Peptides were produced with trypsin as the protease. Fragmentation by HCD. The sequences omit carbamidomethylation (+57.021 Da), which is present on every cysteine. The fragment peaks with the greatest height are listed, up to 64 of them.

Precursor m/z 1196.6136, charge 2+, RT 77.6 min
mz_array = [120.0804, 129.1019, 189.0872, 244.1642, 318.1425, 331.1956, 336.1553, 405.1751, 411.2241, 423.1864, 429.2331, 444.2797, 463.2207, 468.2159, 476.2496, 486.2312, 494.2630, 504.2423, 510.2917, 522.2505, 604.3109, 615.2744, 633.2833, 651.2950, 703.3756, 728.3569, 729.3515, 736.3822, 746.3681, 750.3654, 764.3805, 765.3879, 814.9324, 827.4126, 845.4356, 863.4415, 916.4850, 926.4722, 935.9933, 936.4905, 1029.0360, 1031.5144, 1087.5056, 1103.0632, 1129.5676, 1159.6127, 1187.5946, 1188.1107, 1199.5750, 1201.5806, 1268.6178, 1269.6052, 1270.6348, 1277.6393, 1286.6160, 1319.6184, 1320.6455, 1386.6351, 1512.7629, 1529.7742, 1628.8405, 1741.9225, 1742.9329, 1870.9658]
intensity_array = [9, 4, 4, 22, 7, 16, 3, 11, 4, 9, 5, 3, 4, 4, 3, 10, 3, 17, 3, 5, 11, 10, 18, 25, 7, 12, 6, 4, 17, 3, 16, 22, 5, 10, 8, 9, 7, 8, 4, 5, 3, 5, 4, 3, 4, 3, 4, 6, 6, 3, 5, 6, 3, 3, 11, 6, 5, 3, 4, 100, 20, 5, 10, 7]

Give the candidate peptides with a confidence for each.
1) STFSVEIVPICKDNVVCLSPK	99%

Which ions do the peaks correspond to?
120.0804 Imm-F, 129.1019 y1-H2O, 189.0872 b2, 244.1642 y2, 318.1425 b3-H2O, 331.1956 y3, 336.1553 b3, 405.1751 b4-H2O, 423.1864 b4, 429.2331 int(SVEI), 444.2797 y4, 504.2423 b5-H2O, 522.2505 b5, 604.3109 y5, 633.2833 b6-H2O, 651.2950 b6, 703.3756 y6, 736.3822 a7, 746.3681 b7-H2O, 764.3805 b7, 765.3879 y13++, 814.9324 y14++, 845.4356 b15++, 863.4415 b8, 916.4850 y8, 935.9933 y16++, 936.4905 y16++ isotope, 1029.0360 y18++, 1031.5144 y9, 1159.6127 y10, 1187.5946 prec-H2O++, 1188.1107 prec-NH3++, 1319.6184 y11, 1512.7629 y13-NH3, 1529.7742 y13, 1628.8405 y14, 1741.9225 y15, 1742.9329 y15 isotope, 1870.9658 y16

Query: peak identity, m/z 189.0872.
m/z: 189.0872 | Ion: b2 | Description: the first 2 residues (ST), charge 1+